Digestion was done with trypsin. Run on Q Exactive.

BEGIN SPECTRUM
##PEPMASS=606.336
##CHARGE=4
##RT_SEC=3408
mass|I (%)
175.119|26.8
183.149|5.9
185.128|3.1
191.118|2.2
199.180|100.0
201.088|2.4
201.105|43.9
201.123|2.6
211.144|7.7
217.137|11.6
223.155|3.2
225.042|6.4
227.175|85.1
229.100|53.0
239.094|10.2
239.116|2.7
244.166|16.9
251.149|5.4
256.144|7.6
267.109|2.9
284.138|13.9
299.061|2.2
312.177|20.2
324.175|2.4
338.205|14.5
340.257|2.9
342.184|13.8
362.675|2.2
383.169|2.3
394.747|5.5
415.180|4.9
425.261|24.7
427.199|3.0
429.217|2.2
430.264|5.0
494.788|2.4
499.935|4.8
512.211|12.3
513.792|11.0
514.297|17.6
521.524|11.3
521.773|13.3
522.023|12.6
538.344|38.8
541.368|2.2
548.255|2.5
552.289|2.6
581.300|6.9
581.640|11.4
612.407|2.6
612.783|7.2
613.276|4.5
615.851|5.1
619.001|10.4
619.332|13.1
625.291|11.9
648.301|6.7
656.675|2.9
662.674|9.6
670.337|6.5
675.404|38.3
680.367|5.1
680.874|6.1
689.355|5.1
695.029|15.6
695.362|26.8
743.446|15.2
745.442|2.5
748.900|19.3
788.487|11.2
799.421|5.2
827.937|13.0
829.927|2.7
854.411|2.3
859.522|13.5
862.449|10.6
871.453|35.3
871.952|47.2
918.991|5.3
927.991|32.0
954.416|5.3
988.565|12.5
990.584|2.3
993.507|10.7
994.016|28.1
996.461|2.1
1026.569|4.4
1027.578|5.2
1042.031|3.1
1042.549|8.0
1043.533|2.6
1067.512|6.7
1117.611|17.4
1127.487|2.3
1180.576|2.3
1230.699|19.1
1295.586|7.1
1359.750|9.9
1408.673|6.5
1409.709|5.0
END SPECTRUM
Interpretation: ILLPMISGTHELEEALHLIHR
Certainty: 99%
Mods: none | Elemental formula: C109H180N30O30S | Theoretical neutral mass: 2421.3202 Da | Intensity explained: 76% | Bonds covered: 19 of 20 | Neutral mass: 2421.315 Da | Order not fixed by the main ion series: none
Identified fragments:
ion	m/z
y1	175.12
y2	312.18
y3	425.26
y4	538.34
y5	675.40
y5^2+	338.21
y6	788.49
y6^2+	394.75
y7	859.52
y7^2+	430.26
y8	988.57
y8^2+	494.79
y9	1117.61
y10	1230.70
y10^2+	615.85
y11	1359.75
y11^2+	680.37
y12^2+	748.90
y13^2+	799.42
y14^2+	827.94
y14^3+	552.29
y15^2+	871.45
y15^3+	581.30
y16^2+	927.99
y16^3+	619.00
y17^2+	993.51
y17^3+	662.67
y18^2+	1042.03
y18^3+	695.03
y18^4+	521.52
b2	227.18
b3	340.26
y15-H2O^2+	862.45
y16-H2O^2+	918.99
a2	199.18
int. LP-CO	183.15
int. AL	185.13
int. EA	201.09
int. PM-CO	201.11
int. IS	201.12
int. LP	211.14
int. LH-CO	223.16
int. PM	229.10
int. TH	239.12
int. LH	251.15
int. HE	267.11
int. LPM	342.18
int. SGTH	383.17
int. PMIS	429.22
y18^4+ 13C	521.77
y18^4+ 13C2	522.02
y15^3+ 13C	581.64
y16^3+ 13C	619.33
y11^2+ 13C	680.87
y18^3+ 13C	695.36
y15^2+ 13C	871.95